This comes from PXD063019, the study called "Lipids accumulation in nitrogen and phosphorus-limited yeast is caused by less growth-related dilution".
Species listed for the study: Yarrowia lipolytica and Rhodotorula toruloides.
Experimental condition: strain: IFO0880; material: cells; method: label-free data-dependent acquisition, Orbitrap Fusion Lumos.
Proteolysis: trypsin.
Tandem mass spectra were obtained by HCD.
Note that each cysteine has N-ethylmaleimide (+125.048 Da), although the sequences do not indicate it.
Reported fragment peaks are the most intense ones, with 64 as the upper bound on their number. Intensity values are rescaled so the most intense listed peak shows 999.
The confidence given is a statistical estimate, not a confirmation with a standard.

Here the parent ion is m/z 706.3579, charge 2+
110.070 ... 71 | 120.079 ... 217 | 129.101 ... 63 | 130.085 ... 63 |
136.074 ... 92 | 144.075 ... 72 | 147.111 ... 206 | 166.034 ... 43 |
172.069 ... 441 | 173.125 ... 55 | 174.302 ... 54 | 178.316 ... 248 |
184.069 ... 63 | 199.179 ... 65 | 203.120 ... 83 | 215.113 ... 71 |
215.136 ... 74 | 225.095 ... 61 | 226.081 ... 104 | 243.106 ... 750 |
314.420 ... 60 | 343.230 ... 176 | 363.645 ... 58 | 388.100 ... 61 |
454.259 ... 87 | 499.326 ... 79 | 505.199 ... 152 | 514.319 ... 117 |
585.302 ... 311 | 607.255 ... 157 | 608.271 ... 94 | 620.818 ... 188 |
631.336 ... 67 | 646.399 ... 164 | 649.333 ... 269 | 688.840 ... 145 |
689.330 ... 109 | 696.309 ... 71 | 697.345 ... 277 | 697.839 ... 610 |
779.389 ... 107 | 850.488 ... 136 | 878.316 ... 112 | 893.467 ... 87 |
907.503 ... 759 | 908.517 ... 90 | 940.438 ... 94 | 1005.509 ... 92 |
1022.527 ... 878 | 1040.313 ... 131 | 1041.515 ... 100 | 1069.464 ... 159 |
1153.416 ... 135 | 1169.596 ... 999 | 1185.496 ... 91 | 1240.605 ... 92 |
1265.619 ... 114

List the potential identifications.
NGAFDGGFFRPVK
Confidence in the match: almost certain

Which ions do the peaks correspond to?
120.079 F immonium | 129.101 y1-18 | 130.085 y1-17 | 144.075 a2 | 147.111 y1 | 172.069 b2 | 215.113 a3 | 225.095 b3-18 | 226.081 b3-17 | 243.106 b3 | 343.230 y3 | 454.259 y8^2 | 499.326 y4 | 505.199 b5 | 585.302 y10^2 | 620.818 y11^2 | 646.399 y5 | 649.333 y12^2 | 697.345 p-18^2 | 697.839 p-17^2 | 850.488 y7 | 907.503 y8 | 1005.509 y9-17 | 1022.527 y9 | 1069.464 b10 | 1169.596 y10

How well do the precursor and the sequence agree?
The deviation from the calculated m/z of 706.3595 is -2.3 ppm.